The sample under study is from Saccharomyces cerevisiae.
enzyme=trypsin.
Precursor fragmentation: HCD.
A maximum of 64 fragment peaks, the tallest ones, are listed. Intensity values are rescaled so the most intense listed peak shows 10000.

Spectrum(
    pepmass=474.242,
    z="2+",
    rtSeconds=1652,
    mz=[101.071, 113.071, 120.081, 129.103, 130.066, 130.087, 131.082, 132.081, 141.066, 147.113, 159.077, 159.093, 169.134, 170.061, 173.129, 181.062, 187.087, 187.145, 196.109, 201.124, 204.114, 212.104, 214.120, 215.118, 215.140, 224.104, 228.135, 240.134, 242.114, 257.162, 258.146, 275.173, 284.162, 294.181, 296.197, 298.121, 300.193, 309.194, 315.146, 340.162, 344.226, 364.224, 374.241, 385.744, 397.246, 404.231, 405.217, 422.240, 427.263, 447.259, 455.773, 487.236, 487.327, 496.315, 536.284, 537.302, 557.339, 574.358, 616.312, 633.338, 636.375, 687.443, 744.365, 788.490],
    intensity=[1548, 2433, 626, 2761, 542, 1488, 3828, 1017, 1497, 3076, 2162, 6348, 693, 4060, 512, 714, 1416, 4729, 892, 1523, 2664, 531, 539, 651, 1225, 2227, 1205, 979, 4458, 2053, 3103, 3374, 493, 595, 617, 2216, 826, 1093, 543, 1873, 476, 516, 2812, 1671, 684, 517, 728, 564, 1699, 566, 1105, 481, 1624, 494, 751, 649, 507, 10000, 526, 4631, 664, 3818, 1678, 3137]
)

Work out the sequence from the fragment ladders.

Precursor m/z 474.242, charge 2+, neutral mass 946.469 Da.

For the y series, read from the C-terminus and start from water plus a proton (19.018):
y1 147.113: +128.095 = K
y2 294.181: +147.068 = F
y3 422.240: +128.059 = Q
y4 536.284: +114.044 = N
y5 633.338: +97.054 = P
From the final y ion to the whole peptide (MH+): 314.14 = a mass that would fit Q + W

Together the steps give [gap 314.14]PNQFK, with each open stretch written as its mass.

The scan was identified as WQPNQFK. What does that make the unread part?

WQ weighs 314.138, for the gap of 314.14.
Whole peptide: calculated 946.466 Da, measured 946.469.

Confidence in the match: 0.99
Explained peaks: 101.07 = immonium Q, 120.08 = immonium F, 129.10 = y1-H2O, 130.09 = y1-NH3, 147.11 = y1, 159.09 = immonium W, 294.18 = y2, 298.12 = b2-NH3, 315.15 = b2, 340.16 = int QPN, 404.23 = y3-H2O, 405.22 = y3-NH3, 422.24 = y3, 536.28 = y4, 616.31 = y5-NH3, 633.34 = y5, 744.37 = y6-NH3
Probable second peptide in the scan: GTTLSLVQK, 2+, precursor 473.78. Ions: 159.08 = b2, 275.17 = y2, 374.24 = y3, 487.33 = y4, 574.36 = y5, 687.44 = y6, 788.49 = y7